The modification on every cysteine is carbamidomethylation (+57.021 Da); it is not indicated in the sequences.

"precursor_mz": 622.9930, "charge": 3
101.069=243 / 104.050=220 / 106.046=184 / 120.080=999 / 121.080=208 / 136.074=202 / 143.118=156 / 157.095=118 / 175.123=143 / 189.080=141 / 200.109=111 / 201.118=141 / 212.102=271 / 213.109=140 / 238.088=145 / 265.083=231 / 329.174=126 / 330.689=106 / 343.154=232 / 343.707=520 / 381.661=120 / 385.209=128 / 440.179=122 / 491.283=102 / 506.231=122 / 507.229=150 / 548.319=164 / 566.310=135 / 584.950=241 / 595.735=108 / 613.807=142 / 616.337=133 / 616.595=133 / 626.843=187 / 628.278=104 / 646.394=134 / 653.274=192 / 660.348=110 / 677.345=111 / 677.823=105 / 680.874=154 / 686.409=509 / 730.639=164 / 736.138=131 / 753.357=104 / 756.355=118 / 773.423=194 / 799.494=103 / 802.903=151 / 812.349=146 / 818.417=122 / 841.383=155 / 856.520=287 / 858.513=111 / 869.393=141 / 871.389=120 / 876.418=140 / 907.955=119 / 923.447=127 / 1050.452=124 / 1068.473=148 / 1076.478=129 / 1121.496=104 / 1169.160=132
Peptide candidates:
- GGPMFYASTVGLPTVLEK: 0.90
Chemical formula: C86H135N19O25S; Theoretical neutral mass: 1865.9597 Da; Mass error: -1.4 ppm; Cleavages seen: 5 of 17; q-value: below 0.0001; Protein's organism: Homo sapiens; Precursor neutral mass: 1865.957 Da
Identified fragments:
ion	m/z
y6	686.409
y6^2+	343.707
y7	799.494
y8	856.520
b3	212.102
b6	653.274
b11	1068.473
y13-NH3^2+	680.874
b11-H2O	1050.452
imm M	104.050
imm F	120.080
imm Y	136.074

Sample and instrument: The sample was obtained from Homo sapiens. Recorded for this sample: strain: HepaRG; material: differentiated HepaRG cells; genotype: vector control. The proteins were cleaved with trypsin. Measured on 6550 iFunnel Q-TOF LC/MS.